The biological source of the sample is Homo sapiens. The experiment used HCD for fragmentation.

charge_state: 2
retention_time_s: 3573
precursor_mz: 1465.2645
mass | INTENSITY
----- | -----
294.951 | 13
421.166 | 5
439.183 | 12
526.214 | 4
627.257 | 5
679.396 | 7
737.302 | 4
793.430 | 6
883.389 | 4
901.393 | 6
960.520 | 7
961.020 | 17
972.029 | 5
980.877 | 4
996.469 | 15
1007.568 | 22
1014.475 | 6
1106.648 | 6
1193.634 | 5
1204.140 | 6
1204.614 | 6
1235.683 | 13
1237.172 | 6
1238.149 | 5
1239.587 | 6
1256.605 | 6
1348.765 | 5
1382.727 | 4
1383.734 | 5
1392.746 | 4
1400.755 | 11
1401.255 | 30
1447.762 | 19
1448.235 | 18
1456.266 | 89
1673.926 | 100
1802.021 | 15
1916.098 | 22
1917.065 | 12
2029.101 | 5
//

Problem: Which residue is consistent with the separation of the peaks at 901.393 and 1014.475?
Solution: Observed difference: 113.082. Matching residue: leucine or isoleucine (L/I). Residue mass: 113.084.

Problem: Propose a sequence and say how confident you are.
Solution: EPTESTQQLNKPEVLEVTLNRPFLF
Reliability: 99%

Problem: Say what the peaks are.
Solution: 439.183 = b4-H2O; 526.214 = b5-H2O; 627.257 = b6-H2O; 679.396 = y5; 793.430 = y6; 883.389 = b8-H2O; 901.393 = b8; 996.469 = b9-H2O; 1007.568 = y8; 1014.475 = b9; 1106.648 = y9; 1204.140 = b21^2; 1235.683 = y10; 1237.172 = y21^2; 1239.587 = b11-NH3; 1256.605 = b11; 1348.765 = y11; 1382.727 = b24^2; 1400.755 = y24^2; 1401.255 = y24^2 M+1; 1456.266 = p-H2O^2; 1673.926 = y14; 1802.021 = y15; 1916.098 = y16

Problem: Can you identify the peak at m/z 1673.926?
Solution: m/z 1673.926 = y14; the last 14 residues (PEVLEVTLNRPFLF), charge 1+.

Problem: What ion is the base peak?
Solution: m/z 1673.926 corresponds to y14, i.e. the last 14 residues (PEVLEVTLNRPFLF), charge 1+.

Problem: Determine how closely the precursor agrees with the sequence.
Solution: Theoretical m/z 1465.2689; mass error -3.0 ppm.